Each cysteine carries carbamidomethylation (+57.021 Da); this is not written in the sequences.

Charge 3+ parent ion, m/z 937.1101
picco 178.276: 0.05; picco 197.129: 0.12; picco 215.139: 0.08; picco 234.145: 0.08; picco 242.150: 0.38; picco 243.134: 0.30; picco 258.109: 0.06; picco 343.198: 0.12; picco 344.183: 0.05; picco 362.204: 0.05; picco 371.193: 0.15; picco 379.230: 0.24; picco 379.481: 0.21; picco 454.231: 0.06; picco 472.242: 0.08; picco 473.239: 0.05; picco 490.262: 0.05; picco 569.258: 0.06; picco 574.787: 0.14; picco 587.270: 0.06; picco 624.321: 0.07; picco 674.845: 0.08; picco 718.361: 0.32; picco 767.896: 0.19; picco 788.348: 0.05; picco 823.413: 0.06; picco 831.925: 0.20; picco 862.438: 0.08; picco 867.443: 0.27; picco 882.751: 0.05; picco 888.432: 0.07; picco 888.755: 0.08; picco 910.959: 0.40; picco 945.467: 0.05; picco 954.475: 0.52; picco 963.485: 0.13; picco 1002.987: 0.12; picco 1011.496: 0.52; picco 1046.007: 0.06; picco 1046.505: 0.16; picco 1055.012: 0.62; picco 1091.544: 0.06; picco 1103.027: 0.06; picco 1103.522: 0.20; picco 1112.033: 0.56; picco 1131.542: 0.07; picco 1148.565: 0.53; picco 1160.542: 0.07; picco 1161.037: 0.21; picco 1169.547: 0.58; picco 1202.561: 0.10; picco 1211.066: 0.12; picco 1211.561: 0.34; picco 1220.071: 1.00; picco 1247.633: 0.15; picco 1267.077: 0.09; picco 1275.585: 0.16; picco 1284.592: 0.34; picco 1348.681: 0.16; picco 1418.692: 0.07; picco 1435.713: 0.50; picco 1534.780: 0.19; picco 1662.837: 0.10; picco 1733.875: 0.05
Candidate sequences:
  GALETDNSNSSAQVSTVGQTSREQQSK - confident
Modified residues: none
Theoretical neutral mass: 2808.3122 Da
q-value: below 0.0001
Protein's organism: Homo sapiens
Precursor neutral mass: 2808.308 Da
Fragment annotation:
picco 178.276: 0.05 ?; picco 197.129: 0.12 ?; picco 215.139: 0.08 int. LE-CO; picco 234.145: 0.08 y2; picco 242.150: 0.38 b3; picco 243.134: 0.30 int. LE; picco 258.109: 0.06 int. EQ; picco 343.198: 0.12 a4; picco 344.183: 0.05 int. LET; picco 362.204: 0.05 y3; picco 371.193: 0.15 b4; picco 379.230: 0.24 ?; picco 379.481: 0.21 ?; picco 454.231: 0.06 b5-H2O; picco 472.242: 0.08 b5; picco 473.239: 0.05 y4-NH3; picco 490.262: 0.05 y4; picco 569.258: 0.06 b6-H2O; picco 574.787: 0.14 y10++; picco 587.270: 0.06 b6; picco 624.321: 0.07 y11++; picco 674.845: 0.08 y12++; picco 718.361: 0.32 y13++; picco 767.896: 0.19 y14++; picco 788.348: 0.05 b8; picco 823.413: 0.06 y15-NH3++; picco 831.925: 0.20 y15++; picco 862.438: 0.08 y7; picco 867.443: 0.27 y16++; picco 882.751: 0.05 ?; picco 888.432: 0.07 ?; picco 888.755: 0.08 ?; picco 910.959: 0.40 y17++; picco 945.467: 0.05 y8-H2O; picco 954.475: 0.52 y18++; picco 963.485: 0.13 y8; picco 1002.987: 0.12 y19-NH3++; picco 1011.496: 0.52 y19++; picco 1046.007: 0.06 y20-H2O++; picco 1046.505: 0.16 y20-NH3++; picco 1055.012: 0.62 y20++; picco 1091.544: 0.06 y9; picco 1103.027: 0.06 y21-H2O++; picco 1103.522: 0.20 y21-NH3++; picco 1112.033: 0.56 y21++; picco 1131.542: 0.07 y10-NH3; picco 1148.565: 0.53 y10; picco 1160.542: 0.07 b23++; picco 1161.037: 0.21 y22-NH3++; picco 1169.547: 0.58 y22++; picco 1202.561: 0.10 ?; picco 1211.066: 0.12 y23-H2O++; picco 1211.561: 0.34 y23-NH3++; picco 1220.071: 1.00 y23++; picco 1247.633: 0.15 y11; picco 1267.077: 0.09 ?; picco 1275.585: 0.16 y24-H2O++; picco 1284.592: 0.34 y24++; picco 1348.681: 0.16 y12; picco 1418.692: 0.07 y13-NH3; picco 1435.713: 0.50 y13; picco 1534.780: 0.19 y14; picco 1662.837: 0.10 y15; picco 1733.875: 0.05 y16

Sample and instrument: The study covers Homo sapiens and Mus musculus. Experimental condition: genotype: JMJD5 wild type. Proteolysis: trypsin. The instrument was Orbitrap Fusion Lumos, and the fragmentation method was HCD.